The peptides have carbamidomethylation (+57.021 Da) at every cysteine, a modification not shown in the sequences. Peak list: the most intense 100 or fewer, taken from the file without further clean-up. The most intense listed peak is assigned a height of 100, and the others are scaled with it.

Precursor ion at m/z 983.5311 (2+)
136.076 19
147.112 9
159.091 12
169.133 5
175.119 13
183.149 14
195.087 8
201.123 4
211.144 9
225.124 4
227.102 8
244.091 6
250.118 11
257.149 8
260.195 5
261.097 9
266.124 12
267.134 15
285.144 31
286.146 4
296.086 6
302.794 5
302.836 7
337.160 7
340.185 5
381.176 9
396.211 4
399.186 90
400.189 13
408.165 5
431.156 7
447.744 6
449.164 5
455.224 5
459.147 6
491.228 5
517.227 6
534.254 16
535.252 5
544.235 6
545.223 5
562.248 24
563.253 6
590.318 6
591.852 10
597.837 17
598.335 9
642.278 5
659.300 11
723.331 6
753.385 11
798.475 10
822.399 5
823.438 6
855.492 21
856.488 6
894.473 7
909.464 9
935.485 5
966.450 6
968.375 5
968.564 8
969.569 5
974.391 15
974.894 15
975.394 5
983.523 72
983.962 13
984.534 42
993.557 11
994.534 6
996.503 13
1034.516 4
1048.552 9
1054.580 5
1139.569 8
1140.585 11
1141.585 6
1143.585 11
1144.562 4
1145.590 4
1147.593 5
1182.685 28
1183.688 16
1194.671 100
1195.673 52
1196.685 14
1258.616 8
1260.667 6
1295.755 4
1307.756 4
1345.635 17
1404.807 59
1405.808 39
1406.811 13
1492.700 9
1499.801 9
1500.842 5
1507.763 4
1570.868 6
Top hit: [+42.0106]-LENYPIPELGPNDVLLK
Confidence: 0.75
Neutral mass: 1965.048 Da
What each peak is: 147.112: y1, 260.195: y2, 798.475: y7, 855.492: y8, 1194.671: y11, 597.837: y11(2+), 1307.756: y12, 1404.807: y13, 285.144: b2, 399.186: b3, 562.248: b4, 659.300: b5, 267.134: b2-H2O, 381.176: b3-H2O, 544.235: b4-H2O, 545.223: b4-NH3, 642.278: b5-NH3, 257.149: a2, 534.254: a4, 983.523: p(2+), 183.149: int(PI-CO), 211.144: int(PI), 227.102: int(PE), 244.091: int(EN), 340.185: int(IPE), 136.076: Imm-Y, 286.146: b2 iso1, 400.189: b3 iso1, 535.252: a4 iso1, 563.253: b4 iso1, 598.335: y11(2+) iso1, 856.488: y8 iso1, 1195.673: y11 iso1, 1196.685: y11 iso2, 1405.808: y13 iso1, 1406.811: y13 iso2

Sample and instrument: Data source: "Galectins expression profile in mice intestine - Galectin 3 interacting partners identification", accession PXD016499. Sample organism: Mus musculus. Sample conditions: strain: C57BL/6; material: jejunum enterocytes. The protease used was trypsin. The experiment used HCD for fragmentation.